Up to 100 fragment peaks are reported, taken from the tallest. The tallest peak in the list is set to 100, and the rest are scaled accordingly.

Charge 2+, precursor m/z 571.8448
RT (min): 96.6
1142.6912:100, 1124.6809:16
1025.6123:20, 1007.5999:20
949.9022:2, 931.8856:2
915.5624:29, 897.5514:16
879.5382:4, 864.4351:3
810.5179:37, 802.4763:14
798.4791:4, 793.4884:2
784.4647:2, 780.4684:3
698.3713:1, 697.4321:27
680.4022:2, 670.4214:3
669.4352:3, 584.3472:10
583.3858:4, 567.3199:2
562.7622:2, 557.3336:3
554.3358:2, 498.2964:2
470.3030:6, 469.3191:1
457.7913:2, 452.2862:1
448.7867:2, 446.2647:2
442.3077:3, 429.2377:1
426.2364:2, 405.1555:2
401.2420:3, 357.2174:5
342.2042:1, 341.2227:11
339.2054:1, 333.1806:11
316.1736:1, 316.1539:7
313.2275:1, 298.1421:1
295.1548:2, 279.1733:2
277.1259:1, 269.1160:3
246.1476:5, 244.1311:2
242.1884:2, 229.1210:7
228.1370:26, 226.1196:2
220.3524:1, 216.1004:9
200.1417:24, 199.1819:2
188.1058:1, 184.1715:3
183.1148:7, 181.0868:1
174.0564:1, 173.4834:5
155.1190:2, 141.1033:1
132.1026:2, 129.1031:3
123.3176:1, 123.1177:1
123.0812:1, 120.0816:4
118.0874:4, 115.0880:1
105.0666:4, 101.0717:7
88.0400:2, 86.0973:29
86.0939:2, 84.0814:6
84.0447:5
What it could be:
- NLIKDIISQV (very high)
PTMs: none
Chemical formula: C51H91N13O16
Calculated monoisotopic mass: 1141.6707 Da
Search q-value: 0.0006
Protein's organism: Homo sapiens
Order taken from the database: N1-L2
Peak labels:
mz,ion
118.0874,y1 +V
246.1476,y2 +Q
333.1806,y3 +S
446.2647,y4 +I
802.4763,y7 +KDI
915.5624,y8 +I
228.1370,b2 +NL
341.2227,b3 +I
469.3191,b4 +K
584.3472,b5 +D
697.4321,b6 +I
810.5179,b7 +I
897.5514,b8 +S
1025.6123,b9 +Q
229.1210,y2-NH3
316.1539,y3-NH3
429.2377,y4-NH3
784.4647,y7-H2O
567.3199,b5-NH3
680.4022,b6-NH3
793.4884,b7-NH3
879.5382,b8-H2O
1007.5999,b9-H2O
200.1417,a2
313.2275,a3
669.4352,a6
1142.6912,p
188.1058,SQ-CO internal
216.1004,SQ internal
242.1884,IK internal
244.1311,KD internal
342.2042,DII internal
357.2174,IKD internal
470.3030,LIKD internal
84.0447,imm. Q-NH3
84.0814,imm. K-NH3
86.0973,imm. L/I
88.0400,imm. D
101.0717,imm. Q

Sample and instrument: organism=Homo sapiens. Sample details: run type: fraction series; strain: SK-N-MC expressing HLA-A*02:01; material: cells; health: Ewing sarcoma; treatment: untreated; extract: HLA class I peptides (bb7.2 immunoprecipitation); fraction: 7. No protease step here; the peptides were measured undigested. Instrument for these spectra: Orbitrap Fusion.